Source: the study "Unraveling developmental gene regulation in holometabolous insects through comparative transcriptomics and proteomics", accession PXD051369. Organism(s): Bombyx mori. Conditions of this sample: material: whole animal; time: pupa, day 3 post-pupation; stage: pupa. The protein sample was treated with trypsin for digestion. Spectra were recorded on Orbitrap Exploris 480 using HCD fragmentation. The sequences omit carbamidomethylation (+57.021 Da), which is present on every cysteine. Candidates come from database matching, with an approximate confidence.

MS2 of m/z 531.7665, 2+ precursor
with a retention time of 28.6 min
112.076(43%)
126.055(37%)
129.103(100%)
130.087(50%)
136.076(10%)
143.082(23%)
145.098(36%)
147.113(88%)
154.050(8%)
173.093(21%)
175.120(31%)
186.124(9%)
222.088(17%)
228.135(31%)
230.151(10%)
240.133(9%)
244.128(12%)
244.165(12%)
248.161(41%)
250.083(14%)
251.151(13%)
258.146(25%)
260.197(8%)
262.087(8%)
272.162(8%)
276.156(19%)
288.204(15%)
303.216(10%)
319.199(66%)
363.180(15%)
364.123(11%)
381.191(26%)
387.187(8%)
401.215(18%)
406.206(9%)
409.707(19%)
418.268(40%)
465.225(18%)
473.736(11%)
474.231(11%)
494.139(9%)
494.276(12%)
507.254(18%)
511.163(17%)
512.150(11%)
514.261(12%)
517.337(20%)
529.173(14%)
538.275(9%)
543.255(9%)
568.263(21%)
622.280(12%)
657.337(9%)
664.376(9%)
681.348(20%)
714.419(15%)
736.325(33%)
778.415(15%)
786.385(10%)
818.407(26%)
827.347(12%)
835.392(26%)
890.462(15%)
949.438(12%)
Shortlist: {"(ac)-QNNM(ox)VVATK": "85%", "another sequence or form": "15%"}
Modified residues: acetylation on the N-terminus and oxidation on M4
Formula: C43H75N13O16S
Backbone bonds with an ion: 7 of 8
Neutral mass: 1061.518 Da
Fragment matches:
129.103 → y1-H2O
147.113 → y1
319.199 → y3
130.087 → y1-NH3
248.161 → y2
418.268 → y4
143.082 → a1
517.337 → y5
778.415 → y7
714.419 → y7-CH4SO
529.173 → b4-NH3
230.151 → y2-H2O
664.376 → y6
272.162 → internal VAT